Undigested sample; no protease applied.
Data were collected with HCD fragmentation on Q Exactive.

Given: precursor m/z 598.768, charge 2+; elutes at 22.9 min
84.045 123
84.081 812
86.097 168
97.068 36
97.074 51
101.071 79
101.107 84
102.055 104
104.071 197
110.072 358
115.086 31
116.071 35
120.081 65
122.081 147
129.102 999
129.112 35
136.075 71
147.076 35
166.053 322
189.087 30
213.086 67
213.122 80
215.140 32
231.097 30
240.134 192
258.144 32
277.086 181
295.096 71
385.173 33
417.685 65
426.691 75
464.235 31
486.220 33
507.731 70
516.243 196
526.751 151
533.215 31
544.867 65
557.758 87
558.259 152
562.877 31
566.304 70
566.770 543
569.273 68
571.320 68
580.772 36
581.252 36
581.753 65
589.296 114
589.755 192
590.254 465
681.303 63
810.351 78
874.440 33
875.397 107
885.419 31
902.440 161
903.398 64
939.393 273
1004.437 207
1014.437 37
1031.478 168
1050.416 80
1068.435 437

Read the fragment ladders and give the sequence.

Precursor m/z 598.768, charge 2+, neutral mass 1195.521 Da.

y series, C-terminal end first, starting from the mass of water plus a proton (19.018):
y1 166.053: +147.035 = M(+15.99)
y2 295.096: +129.043 = E
y? 681.303: +386.207 = a gap of unknown composition
y? 810.351: +129.048 = E
y? 939.393: +129.042 = E
y? 1068.435: +129.042 = E
Subtracting the last y ion from MH+: 128.09 = K

Reading the b ions from the N-terminus, with a proton (1.007) as the start:
b2 258.144: +257.137 = possibly E + K, or R + T (order not shown)
b? 902.440: +644.296 = a gap of unknown composition
b? 1031.478: +129.038 = E
Spacing between the final b ion and MH+ minus water: 147.04 = M(+15.99)

Partial sequence: KEEE[gap 386.207]EM(ox).

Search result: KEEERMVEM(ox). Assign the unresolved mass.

Gap 386.207 -> RMV (386.210)
Total: 1195.521 Da calculated, 1195.521 Da from the precursor.

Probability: 0.99
Matched peaks: {"imm(K-17)": 84.08, "parent-64^2": 566.77, "parent-17^2": 590.25, "y8": 1068.44, "y1": 166.05, "y7": 939.39, "y8-64": 1004.44, "b8^2": 516.24, "b2-18": 240.13, "parent-18^2": 589.76, "y2-18": 277.09, "b8": 1031.48, "b7": 902.44, "imm(E-18)": 84.05, "y7-64": 875.40, "imm(E)": 102.06, "a1": 101.11, "y8-18": 1050.42, "y6": 810.35, "y2": 295.10, "b8-17^2": 507.73, "y5": 681.30, "imm(R)": 129.11, "a7": 874.44, "b2": 258.14, "b7-17": 885.42, "y2-64": 231.10}